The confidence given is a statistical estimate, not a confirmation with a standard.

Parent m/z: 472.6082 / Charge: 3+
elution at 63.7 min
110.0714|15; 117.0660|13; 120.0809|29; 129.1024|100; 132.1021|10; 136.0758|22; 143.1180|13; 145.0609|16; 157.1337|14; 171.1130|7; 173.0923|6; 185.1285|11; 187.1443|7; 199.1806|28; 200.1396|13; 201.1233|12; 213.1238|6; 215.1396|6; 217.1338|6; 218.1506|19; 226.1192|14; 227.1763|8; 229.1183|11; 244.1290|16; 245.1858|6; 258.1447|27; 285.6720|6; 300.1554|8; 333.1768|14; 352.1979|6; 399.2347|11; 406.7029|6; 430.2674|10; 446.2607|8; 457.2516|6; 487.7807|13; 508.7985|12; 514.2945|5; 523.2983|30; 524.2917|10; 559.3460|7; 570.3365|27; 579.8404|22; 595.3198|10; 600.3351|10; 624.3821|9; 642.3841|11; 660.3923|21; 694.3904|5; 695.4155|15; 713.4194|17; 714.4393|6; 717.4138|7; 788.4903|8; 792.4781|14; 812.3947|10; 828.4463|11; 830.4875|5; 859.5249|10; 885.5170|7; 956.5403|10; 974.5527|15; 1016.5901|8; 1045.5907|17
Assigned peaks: 117.0660 a2+ | 145.0609 b2+ | 200.1396 y2-H2O+ | 201.1233 y2-NH3+ | 218.1506 y2+ | 258.1447 b3+ | 300.1554 int(IAD) | 333.1768 y3+ | 430.2674 y8++ | 446.2607 y4+ | 487.7807 y9++ | 514.2945 y10-H2O++ | 523.2983 y10++ | 559.3460 y5+ | 579.8404 y11++ | 642.3841 y6-H2O+ | 660.3923 y6+ | 788.4903 y7+ | 859.5249 y8+ | 956.5403 y9-H2O+ | 974.5527 y9+ | 1045.5907 y10+
Putative peptide: SGLIADAKTLIDKA
Posterior probability: 99%
Modified residues: none
Elemental formula: C62H110N16O21
Calculated monoisotopic mass: 1414.8031 Da
Bonds covered: 11 of 13
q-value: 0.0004
Protein's organism: Homo sapiens
Residues the ladder does not order: S1-G2, K13-A14

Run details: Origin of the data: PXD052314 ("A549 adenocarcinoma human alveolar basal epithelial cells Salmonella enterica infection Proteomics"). Organisms in this study: Escherichia coli and Homo sapiens. No protease was used to prepare these peptides. The spectra come from Orbitrap Exploris 480, and fragmentation was by HCD.